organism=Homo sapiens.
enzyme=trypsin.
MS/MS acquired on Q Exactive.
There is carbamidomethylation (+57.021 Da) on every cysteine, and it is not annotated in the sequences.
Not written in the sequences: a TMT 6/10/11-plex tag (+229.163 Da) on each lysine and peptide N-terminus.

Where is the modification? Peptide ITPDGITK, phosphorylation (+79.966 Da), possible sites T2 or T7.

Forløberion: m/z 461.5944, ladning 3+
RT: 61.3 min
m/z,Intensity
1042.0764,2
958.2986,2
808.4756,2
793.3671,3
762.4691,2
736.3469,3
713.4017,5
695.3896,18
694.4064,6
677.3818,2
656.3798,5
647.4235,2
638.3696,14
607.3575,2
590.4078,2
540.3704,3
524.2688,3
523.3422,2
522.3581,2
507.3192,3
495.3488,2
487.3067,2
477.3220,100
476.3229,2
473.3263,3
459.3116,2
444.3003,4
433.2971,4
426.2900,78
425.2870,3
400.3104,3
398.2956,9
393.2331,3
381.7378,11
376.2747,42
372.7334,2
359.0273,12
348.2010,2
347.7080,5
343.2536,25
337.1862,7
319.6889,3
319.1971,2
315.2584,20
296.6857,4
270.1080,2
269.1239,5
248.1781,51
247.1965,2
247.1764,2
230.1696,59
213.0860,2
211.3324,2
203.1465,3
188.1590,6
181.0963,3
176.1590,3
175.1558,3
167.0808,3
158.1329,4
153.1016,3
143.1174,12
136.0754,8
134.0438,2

With the modification at T2, the peptide reads IT(ph)PDGITK. Placement on T2 fits y2 at 477.3220, b2 at 524.2688 and b4 at 736.3469; placement on T7 does not.

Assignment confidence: 0.99
Annotation: 213.0860 [int. PD]; 230.1696 [whole tag]; 270.1080 [int. PDG]; 315.2584 [a1]; 343.2536 [b1]; 376.2747 [y1]; 426.2900 [b2-H3PO4]; 459.3116 [y2-H2O]; 477.3220 [y2]; 523.3422 [b3-H3PO4]; 524.2688 [b2]; 590.4078 [y3]; 638.3696 [b4-H3PO4]; 647.4235 [y4]; 695.3896 [b5-H3PO4]; 736.3469 [b4]; 793.3671 [b5]; 808.4756 [b6-H3PO4]